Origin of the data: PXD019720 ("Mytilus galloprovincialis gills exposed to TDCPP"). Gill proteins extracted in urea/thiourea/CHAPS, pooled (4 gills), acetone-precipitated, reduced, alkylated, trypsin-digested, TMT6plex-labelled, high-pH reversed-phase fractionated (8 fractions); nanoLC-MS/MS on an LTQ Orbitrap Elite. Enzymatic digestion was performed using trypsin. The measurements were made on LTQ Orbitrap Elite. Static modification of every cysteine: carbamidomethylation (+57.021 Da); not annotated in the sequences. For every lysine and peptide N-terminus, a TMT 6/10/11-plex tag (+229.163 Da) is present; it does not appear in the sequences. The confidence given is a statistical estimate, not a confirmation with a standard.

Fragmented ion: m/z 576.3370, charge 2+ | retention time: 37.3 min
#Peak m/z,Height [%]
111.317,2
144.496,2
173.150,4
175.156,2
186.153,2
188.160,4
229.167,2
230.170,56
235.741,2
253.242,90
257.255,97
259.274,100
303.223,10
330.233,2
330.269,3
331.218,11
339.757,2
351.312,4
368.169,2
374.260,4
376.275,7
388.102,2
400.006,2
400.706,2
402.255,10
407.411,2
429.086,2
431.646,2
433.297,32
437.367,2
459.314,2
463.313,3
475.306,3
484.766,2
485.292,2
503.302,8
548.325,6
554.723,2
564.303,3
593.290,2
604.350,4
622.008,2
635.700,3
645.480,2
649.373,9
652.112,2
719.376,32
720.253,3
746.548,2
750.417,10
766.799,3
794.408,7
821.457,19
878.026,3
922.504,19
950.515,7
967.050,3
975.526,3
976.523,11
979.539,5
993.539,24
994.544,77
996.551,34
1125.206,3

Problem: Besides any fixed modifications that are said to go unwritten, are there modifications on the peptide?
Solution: No, there is none to report.

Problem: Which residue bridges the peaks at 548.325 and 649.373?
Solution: The gap comes to 101.048. The residue that fits is threonine (T), residue mass 101.048.

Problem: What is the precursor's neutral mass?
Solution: The value is 1150.659 Da, the product of (m/z − 1.00728) and 2.

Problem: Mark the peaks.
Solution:
230.17: intact tag
303.22: a1
331.22: b1
374.26: a2
376.28: y1
402.26: b2
433.30: y2
475.31: a3
485.29: b3-18
503.30: b3
548.33: y3
604.35: b4
649.37: y4
719.38: b5
750.42: y5
821.46: y6

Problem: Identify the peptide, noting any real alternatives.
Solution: TATTDGK
Assignment confidence: 0.99